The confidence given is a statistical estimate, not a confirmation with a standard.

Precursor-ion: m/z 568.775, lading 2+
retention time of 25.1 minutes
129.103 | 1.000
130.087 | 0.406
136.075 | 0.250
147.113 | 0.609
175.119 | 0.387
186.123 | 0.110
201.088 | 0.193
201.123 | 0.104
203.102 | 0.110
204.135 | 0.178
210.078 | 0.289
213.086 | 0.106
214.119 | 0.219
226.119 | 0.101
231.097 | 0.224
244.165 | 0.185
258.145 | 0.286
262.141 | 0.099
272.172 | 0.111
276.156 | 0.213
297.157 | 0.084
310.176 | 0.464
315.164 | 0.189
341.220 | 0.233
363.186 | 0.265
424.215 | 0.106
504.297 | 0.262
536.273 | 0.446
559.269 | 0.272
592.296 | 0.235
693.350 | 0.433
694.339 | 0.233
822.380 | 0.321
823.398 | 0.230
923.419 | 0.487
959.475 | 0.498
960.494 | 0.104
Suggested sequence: GGVTETTQTDK
P(correct): 99%
Competing matches: none in contention
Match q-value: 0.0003 | Observed mass: 1135.535 Da | Stretches of unproven order: G1-V3, T7-Q8
Assignments: {"129.103": "y1-H2O", "147.113": "y1", "923.419": "y8", "693.350": "y6", "130.087": "y1-NH3", "822.380": "y7", "258.145": "GVT internal", "363.186": "y3", "592.296": "y5", "214.119": "b3", "315.164": "b4", "186.123": "a3", "262.141": "y2", "297.157": "b4-H2O"}

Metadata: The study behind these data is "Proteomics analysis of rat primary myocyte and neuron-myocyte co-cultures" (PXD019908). Sampled organism(s): Rattus norvegicus. The sample: material: neonatal cardiomyocyte and sympathetic neuron co-culture cells; treatment: co-culture with sympathetic stellate neurons. The proteins were cleaved with trypsin. Instrument | Q Exactive.